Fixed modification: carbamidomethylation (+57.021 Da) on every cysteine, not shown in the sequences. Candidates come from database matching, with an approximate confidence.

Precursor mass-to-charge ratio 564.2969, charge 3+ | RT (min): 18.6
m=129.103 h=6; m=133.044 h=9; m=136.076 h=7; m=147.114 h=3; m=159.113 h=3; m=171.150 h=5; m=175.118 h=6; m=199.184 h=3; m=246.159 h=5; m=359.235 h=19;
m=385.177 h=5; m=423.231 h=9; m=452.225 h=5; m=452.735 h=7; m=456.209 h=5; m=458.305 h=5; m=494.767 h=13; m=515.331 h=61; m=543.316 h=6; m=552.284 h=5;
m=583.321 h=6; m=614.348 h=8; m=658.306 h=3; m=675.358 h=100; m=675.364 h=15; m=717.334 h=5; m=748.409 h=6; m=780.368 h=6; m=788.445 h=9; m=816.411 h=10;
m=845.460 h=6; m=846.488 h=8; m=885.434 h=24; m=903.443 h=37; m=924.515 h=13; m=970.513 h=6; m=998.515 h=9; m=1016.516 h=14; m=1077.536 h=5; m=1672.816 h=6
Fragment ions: y1 (175.118), y2 (246.159), y3 (359.235), y4 (458.305), y5 (515.331), y6 (675.358), y7 (788.445), y10 (1077.536), b5 (543.316), b6 (614.348), b8 (816.411), b9 (903.443), b9++ (452.225), b10 (1016.516), b9-H2O (885.434), b10-H2O (998.515), b13-NH3++ (658.306), Imm-C(cam) (133.044)
Sequence: VKDSIASDSICGVIAR
Estimated confidence: 0.98
Theoretical neutral mass: 1689.8720 Da | Precursor error: -1.8 ppm | Intensity explained: 70% | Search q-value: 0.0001 | Residues whose order the peaks leave open: V1-I5, S7-D8

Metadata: The protein sample was treated with trypsin for digestion. The experiment used TripleTOF 6600+ as its mass spectrometer.